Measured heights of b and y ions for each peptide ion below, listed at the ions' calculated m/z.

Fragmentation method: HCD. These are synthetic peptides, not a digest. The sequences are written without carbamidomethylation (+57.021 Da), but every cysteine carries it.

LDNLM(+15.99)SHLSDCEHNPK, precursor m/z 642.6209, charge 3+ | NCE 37
147.113(20) y1
229.118(47) b2
244.166(100) y2
248.137(2) y4(2+)
343.161(36) b3
358.208(33) y3
392.674(3) y6(2+)
493.703(4) y8(2+)
495.267(20) y4
550.245(5) y9(2+)
618.775(21) y10(2+)
624.310(7) y5
662.291(14) y11(2+)
690.313(3) b6
735.809(12) y12(2+)
784.341(21) y6
792.351(7) y13(2+)
827.372(4) b7
849.372(9) y14(2+)
899.368(19) y7
906.886(9) y15(2+)
986.400(51) y8
1099.484(30) y9
1236.543(11) y10
1323.575(12) y11

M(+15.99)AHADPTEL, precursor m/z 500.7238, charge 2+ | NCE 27
132.102(78) y1
219.080(2) b2
261.145(15) y2
271.605(3) b5(2+)
320.131(5) b6(2+)
356.139(8) b3
362.192(2) y3
370.655(10) b7(2+)
427.176(12) b4
435.177(13) b8(2+)
459.245(7) y4
542.203(76) b5
639.255(14) b6
740.303(72) b7
869.346(100) b8

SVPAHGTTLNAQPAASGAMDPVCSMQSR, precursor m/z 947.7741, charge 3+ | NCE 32
175.119(13) y1
187.108(10) b2
262.151(9) y2
355.198(3) b4
390.210(5) y3
432.732(3) b9(2+)
482.721(11) y8(2+)
521.250(3) y4
525.272(4) b11(2+)
608.282(11) y5
650.326(7) b7
673.347(3) b14(2+)
751.373(5) b8
752.381(4) b16(2+)
768.313(19) y6
832.863(10) y16(2+)
864.457(9) b9
867.381(6) y7
964.434(100) y8
978.500(12) b10
1049.537(16) b11
1079.461(25) y9
1175.533(3) y23(2+)
1177.596(42) b12
1210.501(19) y10
1281.538(8) y11
1338.560(13) y12
1345.686(3) b14
1425.592(17) y13
1496.629(7) y14
1567.666(3) y15
1664.719(11) y16

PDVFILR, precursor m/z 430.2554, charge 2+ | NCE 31
175.119(15) y1
213.087(59) b2
288.203(7) y2
312.155(12) b3
401.287(17) y3
459.224(3) b4
548.355(55) y4
647.424(64) y5
762.451(100) y6

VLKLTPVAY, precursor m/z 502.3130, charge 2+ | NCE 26
182.081(100) y1
213.160(11) b2
253.118(94) y2
326.723(10) b6(2+)
341.255(3) b3
376.257(9) b7(2+)
411.776(14) b8(2+)
449.239(31) y4
454.339(7) b4
550.287(5) y5
555.386(29) b5
652.439(5) b6
663.371(1) y6
751.508(84) b7
791.466(33) y7
822.545(68) b8
904.550(8) y8